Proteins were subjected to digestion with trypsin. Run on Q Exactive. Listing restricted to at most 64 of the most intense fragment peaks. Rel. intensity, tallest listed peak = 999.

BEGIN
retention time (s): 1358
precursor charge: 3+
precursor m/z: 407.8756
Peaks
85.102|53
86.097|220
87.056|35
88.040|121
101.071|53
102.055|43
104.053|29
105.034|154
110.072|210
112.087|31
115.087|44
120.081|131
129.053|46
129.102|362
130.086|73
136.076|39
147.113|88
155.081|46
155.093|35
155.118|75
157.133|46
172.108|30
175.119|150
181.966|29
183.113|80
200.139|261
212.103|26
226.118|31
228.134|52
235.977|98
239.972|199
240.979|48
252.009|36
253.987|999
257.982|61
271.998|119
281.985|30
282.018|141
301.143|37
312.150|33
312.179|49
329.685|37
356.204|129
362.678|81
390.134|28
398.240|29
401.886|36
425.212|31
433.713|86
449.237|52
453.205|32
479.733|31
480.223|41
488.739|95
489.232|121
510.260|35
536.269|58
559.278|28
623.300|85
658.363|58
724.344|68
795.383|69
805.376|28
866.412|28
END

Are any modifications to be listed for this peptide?
Negative.

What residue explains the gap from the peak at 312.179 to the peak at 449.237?
gap=137.058; residue=histidine (H); residue mass=137.059

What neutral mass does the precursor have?
Taking the proton mass 1.00728 off the m/z and then multiplying by 3 gives 1220.605 Da.

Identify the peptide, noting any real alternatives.
NLQAATSSHHR, probability 0.99

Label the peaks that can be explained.
200.14 a2, 86.10 immonium L/I, 110.07 immonium H, 175.12 y1, 489.23 y9-17(2+), 488.74 y9-18(2+), 433.71 y8(2+), 623.30 y5, 362.68 y6(2+), 795.38 y7, 724.34 y6, 536.27 y4, 101.07 immonium Q, 228.13 b2, 449.24 y3, 312.18 y2, 87.06 a1, 312.15 y5(2+), 112.09 immonium R-17, 866.41 y8

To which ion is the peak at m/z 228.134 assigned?
The peak at m/z 228.134 is assigned to b2, which represents the first 2 residues (NL), charge 1+.

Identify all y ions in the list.
y1, y2, y3, y4, y5, y6, y7 and y8.